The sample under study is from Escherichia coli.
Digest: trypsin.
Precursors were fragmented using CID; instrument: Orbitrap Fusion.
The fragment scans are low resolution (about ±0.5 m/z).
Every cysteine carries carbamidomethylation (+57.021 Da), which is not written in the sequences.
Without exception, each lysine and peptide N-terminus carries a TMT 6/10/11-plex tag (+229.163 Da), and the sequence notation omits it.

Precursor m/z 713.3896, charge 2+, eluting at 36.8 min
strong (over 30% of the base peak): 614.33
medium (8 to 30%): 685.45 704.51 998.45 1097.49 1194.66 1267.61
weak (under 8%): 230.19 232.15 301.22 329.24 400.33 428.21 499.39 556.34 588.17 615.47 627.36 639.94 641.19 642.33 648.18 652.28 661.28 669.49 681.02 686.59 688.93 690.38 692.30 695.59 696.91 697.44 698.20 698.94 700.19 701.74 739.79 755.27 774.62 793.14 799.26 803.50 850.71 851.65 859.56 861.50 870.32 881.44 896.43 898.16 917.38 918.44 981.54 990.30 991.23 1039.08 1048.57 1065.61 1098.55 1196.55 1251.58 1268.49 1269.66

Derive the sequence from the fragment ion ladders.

Neutral mass 1424.765 Da (precursor m/z 713.3896, 2+).

y ions read from the C-terminal end; the starting point is water plus a proton (19.018):
y2 232.15: +213.13 = a mass that would fit G + R, or N + V
y 652.28: +420.13 = an unread stretch
y 799.26: +146.98 = F
y 870.32: +71.06 = A
y 998.45: +128.13 = Q
y 1097.49: +99.04 = V
Beyond the last y ion, up to the whole peptide (MH+): 328.28 = V with the terminal +229.16

b series (read from the N-terminus; start 1.007, a proton):
b1 329.24: +328.23 = V with the terminal +229.16
b2 428.21: +98.97 = V
b3 556.34: +128.13 = Q
b4 627.36: +71.02 = A
b6 861.50: +234.14 = a mass that would fit A + Y, or F + S, or H + P, or M(+15.99) + S
b7 918.44: +56.94 = G
b8 1065.61: +147.17 = F
b9 1194.66: +129.05 = E
b10 1251.58: +56.92 = G
Taking water and the last b ion from MH+ leaves 156.18 = R

The complement of y 652.28 lies 87.00 from b 861.50: S

The match is the peptide VVQAFSGFEGR. Its calculated mass is 1424.762 Da.

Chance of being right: 99%
Ions assigned:
232.15 y2
652.28 y6
799.26 y7
870.32 y8
998.45 y9
1097.49 y10
329.24 b1
428.21 b2
556.34 b3
627.36 b4
861.50 b6
918.44 b7
1065.61 b8
1194.66 b9
1251.58 b10
1048.57 b8-17
301.22 a1
400.33 a2
704.51 prec-18^2
1098.55 y10+i